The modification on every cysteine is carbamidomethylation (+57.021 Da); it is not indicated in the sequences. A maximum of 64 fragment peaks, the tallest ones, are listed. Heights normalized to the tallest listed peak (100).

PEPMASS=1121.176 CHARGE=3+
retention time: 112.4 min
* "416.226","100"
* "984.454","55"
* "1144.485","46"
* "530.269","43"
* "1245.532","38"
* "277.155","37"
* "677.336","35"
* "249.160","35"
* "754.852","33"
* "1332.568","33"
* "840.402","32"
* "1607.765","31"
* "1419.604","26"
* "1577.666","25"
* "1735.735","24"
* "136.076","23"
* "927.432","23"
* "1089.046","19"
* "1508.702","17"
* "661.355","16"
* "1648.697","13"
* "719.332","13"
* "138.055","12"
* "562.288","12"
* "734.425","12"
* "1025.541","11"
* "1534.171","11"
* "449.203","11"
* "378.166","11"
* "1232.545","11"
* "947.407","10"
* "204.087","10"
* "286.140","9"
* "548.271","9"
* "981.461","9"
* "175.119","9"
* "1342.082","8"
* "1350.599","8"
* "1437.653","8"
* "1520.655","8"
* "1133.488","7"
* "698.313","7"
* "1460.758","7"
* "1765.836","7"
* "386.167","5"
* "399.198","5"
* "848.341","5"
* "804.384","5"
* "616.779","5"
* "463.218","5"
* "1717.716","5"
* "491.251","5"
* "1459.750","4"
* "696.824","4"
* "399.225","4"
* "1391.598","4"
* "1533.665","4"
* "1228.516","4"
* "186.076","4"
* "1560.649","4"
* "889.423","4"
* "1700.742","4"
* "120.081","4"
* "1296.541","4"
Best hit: [Acetyl]-IYVDAVINHMSGNAVSAGTSSTCGSYFNPGSR
Chance of being right: 0.90
Alternatives: none
Modified residues: acetylation on the N-terminus | Monoisotopic mass: 3360.5139 Da | Species: Homo sapiens | Neutral mass: 3360.506 Da | Residues the ladder does not order: I1-V15, P29-S31
Explained peaks:
m/z 416.226: y4
m/z 984.454: y9
m/z 1144.485: y10
m/z 530.269: y5
m/z 1245.532: y11
m/z 677.336: y6
m/z 1332.568: y12
m/z 840.402: y7
m/z 1419.604: y13
m/z 1577.666: y15
m/z 1735.735: y17
m/z 136.076: imm(Y)
m/z 927.432: y8
m/z 1648.697: y16
m/z 449.203: int(YVDA)
m/z 378.166: int(YVD)
m/z 286.140: int(VDA)
m/z 175.119: y1
m/z 1520.655: y14
m/z 399.198: y4-NH3
m/z 1717.716: y17-H2O
m/z 399.225: int(DAVI)
m/z 1228.516: y11-NH3
m/z 1560.649: y15-NH3
m/z 120.081: imm(F)

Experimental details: Biological source: Homo sapiens. Digestion protease: trypsin. Fragmentation mode: HCD.